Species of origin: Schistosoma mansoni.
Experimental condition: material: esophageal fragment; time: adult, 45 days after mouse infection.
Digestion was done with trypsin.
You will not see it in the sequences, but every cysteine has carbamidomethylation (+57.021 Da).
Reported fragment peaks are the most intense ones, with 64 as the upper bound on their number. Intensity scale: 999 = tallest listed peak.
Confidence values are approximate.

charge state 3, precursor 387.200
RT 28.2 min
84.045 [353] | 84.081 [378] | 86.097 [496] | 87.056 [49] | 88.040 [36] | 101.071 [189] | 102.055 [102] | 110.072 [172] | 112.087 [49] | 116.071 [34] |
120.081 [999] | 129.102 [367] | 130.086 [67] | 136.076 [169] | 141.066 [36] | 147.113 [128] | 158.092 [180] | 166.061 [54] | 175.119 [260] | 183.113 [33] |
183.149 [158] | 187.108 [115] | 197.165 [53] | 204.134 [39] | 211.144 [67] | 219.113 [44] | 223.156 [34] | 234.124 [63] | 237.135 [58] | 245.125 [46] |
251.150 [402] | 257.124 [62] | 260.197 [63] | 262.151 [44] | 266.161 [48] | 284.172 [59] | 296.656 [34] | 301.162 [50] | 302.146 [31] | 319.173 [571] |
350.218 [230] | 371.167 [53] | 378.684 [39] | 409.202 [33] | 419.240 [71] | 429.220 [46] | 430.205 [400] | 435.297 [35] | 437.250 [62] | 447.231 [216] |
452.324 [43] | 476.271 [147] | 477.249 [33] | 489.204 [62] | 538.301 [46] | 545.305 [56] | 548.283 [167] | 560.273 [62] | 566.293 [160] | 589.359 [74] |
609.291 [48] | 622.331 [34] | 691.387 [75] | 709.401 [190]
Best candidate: LHVSEFQGSR
Assignment confidence: 99%
Elemental formula: C50H78N16O16 | Monoisotopic mass: 1158.5782 Da | Share of listed intensity explained: 65% | Bonds covered: 8 of 9 | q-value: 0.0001 | Measured neutral mass: 1158.578 Da
Annotated peaks:
84.05  Imm-E-18
86.10  Imm-L/I
101.07  Imm-Q
102.06  Imm-E
110.07  Imm-H
112.09  Imm-R-17
120.08  Imm-F
158.09  y1-17
175.12  y1
187.11  int. VS
223.16  a2
237.14  int. HV
245.13  y2-17
251.15  b2
262.15  y2
301.16  y3-18
302.15  y3-17
319.17  y3
350.22  b3
419.24  b4-18
429.22  y4-18
430.21  y4-17
437.25  b4
447.23  y4
538.30  a5
548.28  b5-18
566.29  b5